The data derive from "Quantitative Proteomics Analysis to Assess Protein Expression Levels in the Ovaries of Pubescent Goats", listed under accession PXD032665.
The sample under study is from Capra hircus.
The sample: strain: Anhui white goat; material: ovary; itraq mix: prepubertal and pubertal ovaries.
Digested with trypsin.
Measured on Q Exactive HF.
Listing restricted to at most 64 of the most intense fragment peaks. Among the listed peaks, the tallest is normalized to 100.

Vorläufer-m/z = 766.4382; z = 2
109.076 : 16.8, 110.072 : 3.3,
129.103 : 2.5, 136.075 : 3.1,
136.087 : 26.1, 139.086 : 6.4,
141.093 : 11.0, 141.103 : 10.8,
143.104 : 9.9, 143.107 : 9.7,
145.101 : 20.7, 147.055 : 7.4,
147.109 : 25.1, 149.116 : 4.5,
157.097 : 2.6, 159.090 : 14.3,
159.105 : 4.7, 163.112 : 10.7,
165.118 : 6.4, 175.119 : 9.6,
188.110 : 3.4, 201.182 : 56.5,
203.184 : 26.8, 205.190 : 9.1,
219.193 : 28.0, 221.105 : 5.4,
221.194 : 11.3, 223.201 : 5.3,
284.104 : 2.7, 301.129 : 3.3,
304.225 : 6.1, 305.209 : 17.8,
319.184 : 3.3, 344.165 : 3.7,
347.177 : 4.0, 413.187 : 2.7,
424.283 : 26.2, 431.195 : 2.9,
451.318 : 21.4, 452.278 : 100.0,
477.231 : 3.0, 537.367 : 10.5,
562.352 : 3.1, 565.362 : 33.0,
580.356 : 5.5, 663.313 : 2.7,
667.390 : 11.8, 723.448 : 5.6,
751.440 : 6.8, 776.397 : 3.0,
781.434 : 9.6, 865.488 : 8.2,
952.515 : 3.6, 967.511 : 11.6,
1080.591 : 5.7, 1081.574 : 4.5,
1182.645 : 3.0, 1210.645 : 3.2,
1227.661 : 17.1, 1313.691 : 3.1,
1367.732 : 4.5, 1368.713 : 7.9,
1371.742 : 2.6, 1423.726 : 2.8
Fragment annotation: imm W 159.090, intact tag 305.209, a1 424.283, y1 451.318, b1 452.278, a2 537.367, y2-18 562.352, b2 565.362, y2 580.356, y3 667.390, a3 723.448, b3 751.440, y4 781.434, b4 865.488, b5 952.515, y5 967.511, y6 1080.591
Ranked matches:
#1 (itraq8)-FIWNSEK(itraq8), near certain, 99%
Mods: an iTRAQ 8-plex tag on the N-terminus and an iTRAQ 8-plex tag on K7
Chemical formula: C58[13C]14H110N16[15N]2O18
Error: -2.4 ppm
Matched intensity: 41%
Bond coverage: 6 of 6
Order not shown by the fragments: none